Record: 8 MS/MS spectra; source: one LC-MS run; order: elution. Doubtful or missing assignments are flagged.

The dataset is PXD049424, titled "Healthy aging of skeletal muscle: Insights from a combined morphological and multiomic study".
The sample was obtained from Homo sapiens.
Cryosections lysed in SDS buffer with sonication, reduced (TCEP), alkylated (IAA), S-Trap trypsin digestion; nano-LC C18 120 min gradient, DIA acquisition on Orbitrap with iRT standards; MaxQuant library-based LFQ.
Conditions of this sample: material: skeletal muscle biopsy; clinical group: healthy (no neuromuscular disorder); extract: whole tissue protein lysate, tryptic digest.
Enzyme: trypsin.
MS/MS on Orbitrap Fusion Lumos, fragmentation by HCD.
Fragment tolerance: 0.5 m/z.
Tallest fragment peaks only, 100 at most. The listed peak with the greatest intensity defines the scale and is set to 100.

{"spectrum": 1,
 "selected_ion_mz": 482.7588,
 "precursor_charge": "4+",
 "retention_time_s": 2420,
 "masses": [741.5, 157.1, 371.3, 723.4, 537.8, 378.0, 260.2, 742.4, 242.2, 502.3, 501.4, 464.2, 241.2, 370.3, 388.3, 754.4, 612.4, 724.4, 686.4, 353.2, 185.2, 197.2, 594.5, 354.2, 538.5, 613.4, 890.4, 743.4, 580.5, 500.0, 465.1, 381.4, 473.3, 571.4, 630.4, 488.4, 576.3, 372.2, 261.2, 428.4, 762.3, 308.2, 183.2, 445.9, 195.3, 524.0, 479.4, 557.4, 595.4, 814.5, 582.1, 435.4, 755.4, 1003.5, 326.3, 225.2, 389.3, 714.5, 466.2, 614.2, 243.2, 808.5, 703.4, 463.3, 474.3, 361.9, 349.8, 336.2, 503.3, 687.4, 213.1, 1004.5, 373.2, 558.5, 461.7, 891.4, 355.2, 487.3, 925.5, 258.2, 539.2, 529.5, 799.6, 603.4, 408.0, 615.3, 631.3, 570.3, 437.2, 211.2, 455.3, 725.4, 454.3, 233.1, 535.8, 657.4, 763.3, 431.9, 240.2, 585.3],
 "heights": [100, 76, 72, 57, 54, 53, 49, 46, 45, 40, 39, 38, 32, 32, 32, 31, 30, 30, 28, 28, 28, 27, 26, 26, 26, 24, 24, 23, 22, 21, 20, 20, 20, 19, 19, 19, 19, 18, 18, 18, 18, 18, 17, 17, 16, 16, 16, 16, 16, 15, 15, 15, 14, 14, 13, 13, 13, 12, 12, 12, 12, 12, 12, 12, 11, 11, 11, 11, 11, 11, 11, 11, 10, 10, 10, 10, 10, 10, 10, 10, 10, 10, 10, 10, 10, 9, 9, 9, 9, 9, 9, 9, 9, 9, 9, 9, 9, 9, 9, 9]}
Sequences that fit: no peptide assigned

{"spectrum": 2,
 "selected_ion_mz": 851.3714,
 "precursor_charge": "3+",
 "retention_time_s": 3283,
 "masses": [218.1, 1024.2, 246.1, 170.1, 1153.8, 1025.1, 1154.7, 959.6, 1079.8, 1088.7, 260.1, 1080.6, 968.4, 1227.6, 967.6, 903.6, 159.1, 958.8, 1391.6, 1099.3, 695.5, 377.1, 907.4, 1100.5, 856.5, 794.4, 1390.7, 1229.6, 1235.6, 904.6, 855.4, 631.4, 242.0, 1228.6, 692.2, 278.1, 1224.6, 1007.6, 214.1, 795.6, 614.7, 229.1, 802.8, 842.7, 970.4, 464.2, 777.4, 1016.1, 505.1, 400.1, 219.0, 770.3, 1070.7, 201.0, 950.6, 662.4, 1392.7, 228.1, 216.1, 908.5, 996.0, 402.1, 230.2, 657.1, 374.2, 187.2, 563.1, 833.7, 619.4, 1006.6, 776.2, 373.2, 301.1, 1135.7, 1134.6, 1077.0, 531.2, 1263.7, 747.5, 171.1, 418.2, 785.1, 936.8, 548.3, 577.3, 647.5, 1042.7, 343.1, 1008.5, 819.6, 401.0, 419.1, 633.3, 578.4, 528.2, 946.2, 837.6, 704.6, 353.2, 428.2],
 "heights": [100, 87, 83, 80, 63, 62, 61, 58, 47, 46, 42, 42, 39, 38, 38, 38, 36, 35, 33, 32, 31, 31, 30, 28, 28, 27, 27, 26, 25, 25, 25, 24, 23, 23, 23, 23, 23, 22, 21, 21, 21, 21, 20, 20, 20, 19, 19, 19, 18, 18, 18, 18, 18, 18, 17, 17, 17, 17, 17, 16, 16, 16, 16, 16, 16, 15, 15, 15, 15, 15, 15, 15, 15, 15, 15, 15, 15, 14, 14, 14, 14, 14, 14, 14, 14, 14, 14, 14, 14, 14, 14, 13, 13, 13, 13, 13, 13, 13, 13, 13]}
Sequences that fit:
1) NMMQIQSDN(deam)VYKEDYNNWMK (prob. 25%)
2) NMMQIQSDNVYKEDYNNWMK as its M+1 isotope (prob. 25%)
3) NMMQIQ(deam)SDNVYKEDYNNWMK (prob. 20%)
4) NMMQ(deam)IQSDNVYKEDYNNWMK (prob. 20%)
Peak assignments for the leading candidate: 218.1 -> a2 | 1024.2 -> y16++ | 246.1 -> b2 | 1153.8 -> y18++ | 1088.7 -> y17++ | 260.1 -> y2-H2O | 968.4 -> y15++ | 1227.6 -> y9 | 903.6 -> y14++ | 159.1 -> imm. W | 1099.3 -> y8 | 695.5 -> y10++ | 377.1 -> b3 | 1100.5 -> y8 iso1 | 1390.7 -> y10 | 855.4 -> y6 | 1228.6 -> y9 iso1 | 692.2 -> y5 | 278.1 -> y2 | 229.1 -> b2-NH3 | 802.8 -> y12++ | 970.4 -> y7 | 464.2 -> y3 | 505.1 -> b4 | 228.1 -> b2-H2O

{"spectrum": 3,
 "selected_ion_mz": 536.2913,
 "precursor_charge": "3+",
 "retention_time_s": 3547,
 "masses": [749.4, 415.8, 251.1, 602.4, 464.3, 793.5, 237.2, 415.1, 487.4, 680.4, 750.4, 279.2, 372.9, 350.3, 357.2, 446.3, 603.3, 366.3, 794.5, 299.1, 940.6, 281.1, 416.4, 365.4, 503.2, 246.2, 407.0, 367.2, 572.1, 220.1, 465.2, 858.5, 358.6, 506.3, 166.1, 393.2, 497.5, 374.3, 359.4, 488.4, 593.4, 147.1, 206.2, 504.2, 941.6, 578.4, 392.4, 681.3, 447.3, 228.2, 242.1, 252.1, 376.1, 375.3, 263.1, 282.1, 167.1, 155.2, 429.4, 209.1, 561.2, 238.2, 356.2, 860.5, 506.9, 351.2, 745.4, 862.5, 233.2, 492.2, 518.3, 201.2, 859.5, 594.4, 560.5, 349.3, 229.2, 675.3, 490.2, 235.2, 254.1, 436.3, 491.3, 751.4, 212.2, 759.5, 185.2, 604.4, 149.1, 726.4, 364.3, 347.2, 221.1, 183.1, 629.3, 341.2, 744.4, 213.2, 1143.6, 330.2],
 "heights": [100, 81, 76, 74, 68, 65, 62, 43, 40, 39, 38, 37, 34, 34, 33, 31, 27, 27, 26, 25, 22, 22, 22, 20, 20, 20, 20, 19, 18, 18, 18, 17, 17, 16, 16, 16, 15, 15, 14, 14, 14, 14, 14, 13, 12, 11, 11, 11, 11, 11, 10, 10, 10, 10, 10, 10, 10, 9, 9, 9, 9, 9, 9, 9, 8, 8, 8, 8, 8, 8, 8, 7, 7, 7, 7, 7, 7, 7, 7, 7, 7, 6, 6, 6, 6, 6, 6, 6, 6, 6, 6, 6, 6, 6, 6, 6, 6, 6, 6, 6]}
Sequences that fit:
1) VHINPN(-nh3)SLFDIQVK (prob. 65%)
Peak assignments: 749.4 -> y6 | 602.4 -> y5 | 464.3 -> b4 | 237.2 -> b2 | 487.4 -> y4 | 750.4 -> y6 iso1 | 350.3 -> b3 | 357.2 -> y3-NH3 | 446.3 -> b4-H2O | 603.3 -> y5 iso1 | 246.2 -> y2 | 465.2 -> b4 iso1 | 858.5 -> b8 | 374.3 -> y3 | 488.4 -> y4 iso1 | 147.1 -> y1 | 228.2 -> y2-H2O | 209.1 -> a2 | 561.2 -> b5 or b10++ | 351.2 -> b3 iso1 | 745.4 -> b7 | 862.5 -> y7 | 859.5 -> b8 iso1 | 436.3 -> a4 | 364.3 -> b7-H2O++ | 629.3 -> y11++ | 1143.6 -> y10

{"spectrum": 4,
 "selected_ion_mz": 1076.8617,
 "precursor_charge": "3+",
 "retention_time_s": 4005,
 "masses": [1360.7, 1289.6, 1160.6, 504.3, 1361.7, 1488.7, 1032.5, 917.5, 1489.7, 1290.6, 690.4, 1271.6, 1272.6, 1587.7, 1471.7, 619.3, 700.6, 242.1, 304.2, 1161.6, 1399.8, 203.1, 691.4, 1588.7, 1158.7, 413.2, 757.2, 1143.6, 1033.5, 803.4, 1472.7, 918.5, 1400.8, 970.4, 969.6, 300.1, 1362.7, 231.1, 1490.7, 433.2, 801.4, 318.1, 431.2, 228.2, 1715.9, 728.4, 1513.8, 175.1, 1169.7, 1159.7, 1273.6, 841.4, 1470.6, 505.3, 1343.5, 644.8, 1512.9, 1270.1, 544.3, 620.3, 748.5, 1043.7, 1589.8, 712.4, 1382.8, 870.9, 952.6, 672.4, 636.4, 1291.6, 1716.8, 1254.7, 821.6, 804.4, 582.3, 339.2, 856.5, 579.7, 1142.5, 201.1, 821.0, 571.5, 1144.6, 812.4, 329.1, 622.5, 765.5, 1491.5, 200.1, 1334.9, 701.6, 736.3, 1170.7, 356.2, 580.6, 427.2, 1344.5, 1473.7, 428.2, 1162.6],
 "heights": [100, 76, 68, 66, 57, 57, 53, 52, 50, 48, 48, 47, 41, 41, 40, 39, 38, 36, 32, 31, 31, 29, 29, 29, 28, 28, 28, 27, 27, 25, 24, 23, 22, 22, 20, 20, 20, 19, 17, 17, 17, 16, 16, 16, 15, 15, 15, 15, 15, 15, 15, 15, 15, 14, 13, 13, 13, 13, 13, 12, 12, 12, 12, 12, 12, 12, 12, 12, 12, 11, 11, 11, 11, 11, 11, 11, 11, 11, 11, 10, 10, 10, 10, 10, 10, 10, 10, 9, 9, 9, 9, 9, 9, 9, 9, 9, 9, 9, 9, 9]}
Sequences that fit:
1) MVSLLQEKNDLQ(deam)LQVQAEQDNLADAEER (prob. 70%)
2) MVSLLQEKN(deam)DLQLQVQAEQDNLADAEER (prob. 10%)
Too few site-determining ions to place the modification firmly.
Peak assignments for the leading candidate: 1360.7 -> y12 | 1289.6 -> y11 | 1160.6 -> y10 | 504.3 -> y4 | 1361.7 -> y12 iso1 | 1488.7 -> y13 | 1032.5 -> y9 | 917.5 -> y8 | 1489.7 -> y13 iso1 | 1290.6 -> y11 iso1 | 690.4 -> y6 | 1271.6 -> b11 | 1272.6 -> b11 iso1 | 1587.7 -> y14 | 619.3 -> y5 | 304.2 -> y2 | 1161.6 -> y10 iso1 | 1399.8 -> y24++ | 203.1 -> a2 | 1588.7 -> y14 iso1 | 1158.7 -> b10 | 1143.6 -> y10-NH3 | 1033.5 -> y9 iso1 | 803.4 -> y7 | 918.5 -> y8 iso1 | 970.4 -> b17++ or y17-H2O++ | 231.1 -> b2 | 433.2 -> y3 | 801.4 -> b7 | 318.1 -> b3 | 431.2 -> b4 | 1715.9 -> y15 | 1513.8 -> b13 | 175.1 -> y1 | 1159.7 -> b10 iso1 | 1470.6 -> y13-H2O | 505.3 -> y4 iso1 | 1270.1 -> b22++ or y22-H2O++ | 544.3 -> b5 | 620.3 -> y5 iso1 | 1043.7 -> b9 | 1382.8 -> b12-H2O | 672.4 -> b6 | 636.4 -> b11++ | 1716.8 -> y15 iso1 | 1254.7 -> b11-NH3 | 821.6 -> b14++ | 804.4 -> y7 iso1 | 1142.5 -> y10-H2O | 1144.6 -> y10-NH3 iso1

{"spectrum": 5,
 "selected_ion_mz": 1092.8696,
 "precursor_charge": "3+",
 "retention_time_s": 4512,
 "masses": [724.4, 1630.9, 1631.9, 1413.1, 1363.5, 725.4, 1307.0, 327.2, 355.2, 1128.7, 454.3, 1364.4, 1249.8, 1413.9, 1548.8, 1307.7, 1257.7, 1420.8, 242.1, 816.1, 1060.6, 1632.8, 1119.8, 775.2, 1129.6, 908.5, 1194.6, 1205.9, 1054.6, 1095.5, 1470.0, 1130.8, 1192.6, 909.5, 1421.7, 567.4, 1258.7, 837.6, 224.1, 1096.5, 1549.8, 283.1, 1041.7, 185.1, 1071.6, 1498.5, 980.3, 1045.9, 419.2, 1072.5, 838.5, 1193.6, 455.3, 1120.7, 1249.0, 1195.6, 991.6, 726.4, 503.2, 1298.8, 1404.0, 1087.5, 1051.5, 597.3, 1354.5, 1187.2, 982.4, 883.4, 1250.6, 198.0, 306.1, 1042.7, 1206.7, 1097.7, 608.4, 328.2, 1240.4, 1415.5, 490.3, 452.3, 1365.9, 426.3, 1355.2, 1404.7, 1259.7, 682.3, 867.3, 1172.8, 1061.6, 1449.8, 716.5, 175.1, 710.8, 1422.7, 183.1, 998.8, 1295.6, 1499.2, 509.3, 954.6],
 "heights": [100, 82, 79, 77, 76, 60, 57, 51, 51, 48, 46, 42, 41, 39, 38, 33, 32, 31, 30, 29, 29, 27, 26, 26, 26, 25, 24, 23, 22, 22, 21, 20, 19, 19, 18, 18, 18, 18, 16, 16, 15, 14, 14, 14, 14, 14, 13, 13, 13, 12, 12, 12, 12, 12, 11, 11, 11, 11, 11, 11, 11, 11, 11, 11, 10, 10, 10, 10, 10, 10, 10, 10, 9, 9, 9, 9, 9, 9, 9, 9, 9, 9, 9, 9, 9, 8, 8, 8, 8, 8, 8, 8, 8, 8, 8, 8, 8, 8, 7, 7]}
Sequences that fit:
1) TT(ph)GIVLDSGDGVTHNVPIYEGYALPHAIMR (prob. 45%)
2) T(ph)TGIVLDSGDGVTHNVPIYEGYALPHAIMR (prob. 45%)
Too few site-determining ions to place the modification firmly.
Peak assignments for the leading candidate: 724.4 -> y6 | 1630.9 -> y14 | 1631.9 -> y14 iso1 | 1413.1 -> y26++ | 1363.5 -> y25++ | 725.4 -> y6 iso1 | 1307.0 -> y24++ | 355.2 -> b4-H3PO4 | 1128.7 -> y10 | 454.3 -> b5-H3PO4 | 1548.8 -> b16-H3PO4 | 1257.7 -> y11 | 1420.8 -> y12 | 242.1 -> b3-H3PO4 | 816.1 -> y14++ | 1060.6 -> p-H3PO4+++ | 1119.8 -> y20++ | 775.2 -> b16-H3PO4++ | 1129.6 -> y10 iso1 | 908.5 -> y8 | 1205.9 -> y22++ | 1054.6 -> y9-NH3 or b21-H3PO4++ | 1421.7 -> y12 iso1 | 567.4 -> b6-H3PO4 | 1258.7 -> y11 iso1 | 837.6 -> y7 | 1549.8 -> b16-H3PO4 iso1 | 283.1 -> b2 | 1041.7 -> y18++ | 185.1 -> b2-H3PO4 | 1071.6 -> y9 | 419.2 -> y3 or y7++ | 838.5 -> y7 iso1 | 455.3 -> b5-H3PO4 iso1 | 1249.0 -> y23++ | 306.1 -> y2 | 490.3 -> y4 | 867.3 -> b8 | 175.1 -> y1 | 710.8 -> y12++

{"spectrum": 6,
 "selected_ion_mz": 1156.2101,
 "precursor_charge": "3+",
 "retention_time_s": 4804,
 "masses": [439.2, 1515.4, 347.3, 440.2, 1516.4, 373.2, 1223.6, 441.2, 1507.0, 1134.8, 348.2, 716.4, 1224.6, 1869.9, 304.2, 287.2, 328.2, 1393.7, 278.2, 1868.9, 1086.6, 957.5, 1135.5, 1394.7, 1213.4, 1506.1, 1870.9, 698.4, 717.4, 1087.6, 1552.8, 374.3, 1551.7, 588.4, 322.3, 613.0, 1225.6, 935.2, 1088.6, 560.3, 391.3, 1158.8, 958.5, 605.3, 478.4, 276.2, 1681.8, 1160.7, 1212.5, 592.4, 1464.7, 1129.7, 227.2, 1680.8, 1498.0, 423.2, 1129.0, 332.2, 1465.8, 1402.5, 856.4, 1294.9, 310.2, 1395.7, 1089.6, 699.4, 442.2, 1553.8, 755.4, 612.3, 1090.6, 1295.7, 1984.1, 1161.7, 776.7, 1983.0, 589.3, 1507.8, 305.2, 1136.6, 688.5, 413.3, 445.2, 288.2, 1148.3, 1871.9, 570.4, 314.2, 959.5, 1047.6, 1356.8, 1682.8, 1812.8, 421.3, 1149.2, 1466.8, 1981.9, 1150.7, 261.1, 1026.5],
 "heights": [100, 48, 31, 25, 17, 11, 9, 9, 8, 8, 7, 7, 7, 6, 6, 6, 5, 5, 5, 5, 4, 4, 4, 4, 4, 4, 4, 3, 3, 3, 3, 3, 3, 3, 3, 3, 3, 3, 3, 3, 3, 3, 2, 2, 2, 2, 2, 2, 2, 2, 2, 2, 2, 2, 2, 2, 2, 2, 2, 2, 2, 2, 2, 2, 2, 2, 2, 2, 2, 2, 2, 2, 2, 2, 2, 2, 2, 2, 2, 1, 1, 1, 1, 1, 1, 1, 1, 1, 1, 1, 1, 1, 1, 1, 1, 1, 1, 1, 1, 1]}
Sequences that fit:
1) FRC[+31.9898]PETLFQPSFIGMESAGIHETTYNSIMK (prob. 35%)
Peak assignments: 439.2 -> b3 | 440.2 -> b3 iso1 | 373.2 -> y3-H2O | 1223.6 -> y10 | 1224.6 -> y10 iso1 | 1869.9 -> y17 iso1 | 304.2 -> b2 | 287.2 -> b2-NH3 | 1393.7 -> y12 | 278.2 -> y2 | 1868.9 -> y17 | 1086.6 -> y9 | 957.5 -> y8 | 1394.7 -> y12 iso1 | 1087.6 -> y9 iso1 | 1552.8 -> y14 iso1 | 1551.7 -> y14 | 391.3 -> y3 | 478.4 -> y4 | 276.2 -> a2 | 1681.8 -> y15 iso1 | 592.4 -> y5 | 1464.7 -> y13 | 1680.8 -> y15 | 1465.8 -> y13 iso1

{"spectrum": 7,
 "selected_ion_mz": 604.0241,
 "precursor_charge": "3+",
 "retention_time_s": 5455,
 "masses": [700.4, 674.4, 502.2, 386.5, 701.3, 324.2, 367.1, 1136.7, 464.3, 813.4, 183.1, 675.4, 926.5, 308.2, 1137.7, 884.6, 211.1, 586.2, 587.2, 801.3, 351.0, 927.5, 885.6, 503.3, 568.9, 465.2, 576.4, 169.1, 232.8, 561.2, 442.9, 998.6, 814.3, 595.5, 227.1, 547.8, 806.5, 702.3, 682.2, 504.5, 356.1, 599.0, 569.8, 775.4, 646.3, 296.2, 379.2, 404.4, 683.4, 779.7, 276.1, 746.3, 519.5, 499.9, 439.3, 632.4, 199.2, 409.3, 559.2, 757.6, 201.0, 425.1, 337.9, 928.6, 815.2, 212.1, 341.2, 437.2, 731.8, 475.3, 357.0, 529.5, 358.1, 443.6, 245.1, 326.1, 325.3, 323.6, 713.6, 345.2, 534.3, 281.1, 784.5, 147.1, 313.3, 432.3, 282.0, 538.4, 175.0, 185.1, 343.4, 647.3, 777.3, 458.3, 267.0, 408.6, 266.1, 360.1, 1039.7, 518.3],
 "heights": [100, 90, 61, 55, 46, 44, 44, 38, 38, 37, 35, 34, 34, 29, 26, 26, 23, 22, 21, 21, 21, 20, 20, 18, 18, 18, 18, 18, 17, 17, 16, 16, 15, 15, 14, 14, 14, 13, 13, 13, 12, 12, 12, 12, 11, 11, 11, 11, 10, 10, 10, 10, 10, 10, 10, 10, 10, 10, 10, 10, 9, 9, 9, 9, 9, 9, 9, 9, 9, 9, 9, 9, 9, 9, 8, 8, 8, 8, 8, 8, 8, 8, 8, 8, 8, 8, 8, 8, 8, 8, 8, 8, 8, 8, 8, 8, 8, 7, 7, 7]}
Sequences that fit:
1) PVVAPPIPLLLPTPEEK (prob. 90%)
Peak assignments: 700.4 -> y6 | 674.4 -> b7 | 502.2 -> y4 | 386.5 -> b8++ | 701.3 -> y6 iso1 | 367.1 -> b4 | 1136.7 -> y10 | 464.3 -> b5 | 813.4 -> y7 | 675.4 -> b7 iso1 | 926.5 -> y8 | 1137.7 -> y10 iso1 | 884.6 -> b9 | 586.2 -> y5-NH3 | 927.5 -> y8 iso1 | 503.3 -> y4 iso1 | 568.9 -> y10++ | 169.1 -> a2 | 442.9 -> b9++ | 814.3 -> y7 iso1 | 595.5 -> b12-H2O++ | 296.2 -> b3 | 276.1 -> y2 | 147.1 -> y1 | 1039.7 -> y9

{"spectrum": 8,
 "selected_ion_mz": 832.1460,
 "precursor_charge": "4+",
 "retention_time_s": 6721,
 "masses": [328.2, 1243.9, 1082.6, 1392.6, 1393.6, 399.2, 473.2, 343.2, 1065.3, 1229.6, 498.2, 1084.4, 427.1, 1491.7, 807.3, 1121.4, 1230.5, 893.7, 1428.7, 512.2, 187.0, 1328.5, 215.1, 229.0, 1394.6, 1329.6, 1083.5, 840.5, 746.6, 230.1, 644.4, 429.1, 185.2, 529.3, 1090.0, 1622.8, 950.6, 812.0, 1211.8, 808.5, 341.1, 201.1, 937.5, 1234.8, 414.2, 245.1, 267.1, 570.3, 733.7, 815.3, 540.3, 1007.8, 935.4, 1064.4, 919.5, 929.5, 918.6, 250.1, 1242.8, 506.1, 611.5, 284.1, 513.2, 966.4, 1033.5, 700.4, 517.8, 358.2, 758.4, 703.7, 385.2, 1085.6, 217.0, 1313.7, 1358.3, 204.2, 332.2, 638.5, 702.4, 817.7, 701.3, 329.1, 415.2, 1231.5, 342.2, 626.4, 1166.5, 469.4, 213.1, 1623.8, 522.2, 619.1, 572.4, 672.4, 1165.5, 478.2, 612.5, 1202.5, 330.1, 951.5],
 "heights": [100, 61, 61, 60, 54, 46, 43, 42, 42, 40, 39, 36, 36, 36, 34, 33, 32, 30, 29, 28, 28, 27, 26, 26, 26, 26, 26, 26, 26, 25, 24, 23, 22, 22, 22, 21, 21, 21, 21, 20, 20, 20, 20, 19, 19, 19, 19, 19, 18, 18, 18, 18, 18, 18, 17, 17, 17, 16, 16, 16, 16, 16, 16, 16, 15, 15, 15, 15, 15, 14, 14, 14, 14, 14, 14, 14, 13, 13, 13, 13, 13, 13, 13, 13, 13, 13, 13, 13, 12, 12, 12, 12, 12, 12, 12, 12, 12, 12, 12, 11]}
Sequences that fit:
1) VDIVAINDPFIDLNYMVYM(ox)FQYDSTHGK as its M+1 isotope (prob. 75%)
2) VDIVAINDPFIDLN(deam)YMVYM(ox)FQYDSTHGK (prob. 10%)
Deamidation and a 13C precursor both add about 1 Da.
Peak assignments for the leading candidate: 328.2 -> b3 | 1082.6 -> y9 | 1392.6 -> y11 | 1393.6 -> y11 iso1 | 1229.6 -> y10 | 498.2 -> b5 | 427.1 -> b4 | 1491.7 -> y12 | 807.3 -> y7 | 1121.4 -> y18++ | 1230.5 -> y10 iso1 | 893.7 -> y14++ | 512.2 -> y5-NH3 | 215.1 -> b2 | 1083.5 -> y9 iso1 | 840.5 -> b8 | 746.6 -> y12++ | 644.4 -> y6 | 529.3 -> y5 | 1622.8 -> y13 | 950.6 -> y15++ | 812.0 -> y13++ | 341.1 -> y3 | 937.5 -> b9 | 935.4 -> y8 | 919.5 -> b9-H2O | 611.5 -> b6 | 204.2 -> y2 | 1623.8 -> y13 iso1